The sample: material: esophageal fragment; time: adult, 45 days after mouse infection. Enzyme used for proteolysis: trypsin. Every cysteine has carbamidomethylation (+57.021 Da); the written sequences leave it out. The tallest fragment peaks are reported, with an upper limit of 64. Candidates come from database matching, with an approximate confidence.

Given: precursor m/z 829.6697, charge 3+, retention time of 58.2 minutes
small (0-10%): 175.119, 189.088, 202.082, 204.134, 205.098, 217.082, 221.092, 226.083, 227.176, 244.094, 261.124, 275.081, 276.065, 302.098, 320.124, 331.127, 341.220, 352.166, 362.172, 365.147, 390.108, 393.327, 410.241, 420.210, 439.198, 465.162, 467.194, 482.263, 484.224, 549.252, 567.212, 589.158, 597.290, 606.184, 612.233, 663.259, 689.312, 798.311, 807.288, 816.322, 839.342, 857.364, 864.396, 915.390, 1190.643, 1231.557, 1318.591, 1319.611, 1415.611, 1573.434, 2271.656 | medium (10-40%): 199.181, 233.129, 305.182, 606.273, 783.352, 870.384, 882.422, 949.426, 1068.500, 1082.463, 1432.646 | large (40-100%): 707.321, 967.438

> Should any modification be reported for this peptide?
No, there is none to report.

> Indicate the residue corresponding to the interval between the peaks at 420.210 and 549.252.
It works out to 129.042, which fits glutamate (E) (residue mass 129.043).

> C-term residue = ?
Lysine, K.

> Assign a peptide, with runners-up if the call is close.
1) YGEDFGFVSENCDPYTGEDTGK (0.99)

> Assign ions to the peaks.
967.438 -> y9, 707.321 -> y7, 606.273 -> y6, 870.384 -> y8, 1082.463 -> y10, 305.182 -> y3, 233.129 -> PY-CO internal, 949.426 -> y9-H2O, 420.210 -> y4, 816.322 -> b7, 465.162 -> b4, 217.082 -> SE internal, 390.108 -> NCD internal, 663.259 -> PYTGED internal, 352.166 -> FGF internal, 204.134 -> y2, 915.390 -> b8, 612.233 -> b5, 320.124 -> DFG internal, 221.092 -> b2, 275.081 -> NC internal, 302.098 -> GED internal, 798.311 -> b7-H2O, 331.127 -> SEN internal, 261.124 -> PY internal, 689.312 -> y7-H2O, 276.065 -> CD internal, 189.088 -> SE-CO internal, 484.224 -> y9++, 549.252 -> y5, 205.098 -> FG internal, 226.083 -> EN-H2O internal, 244.094 -> EN internal, 362.172 -> PYT internal, 467.194 -> DFGF internal
Probable second peptide in the scan: ILNSYWVGEDSTFK, charge 2, m/z 829.91; its peaks: 227.176 -> b2, 341.220 -> b3, 482.263 -> y4, 597.290 -> y5, 783.352 -> y7, 882.422 -> y8, 1068.500 -> y9, 1231.557 -> y10, 1318.591 -> y11, 1432.646 -> y12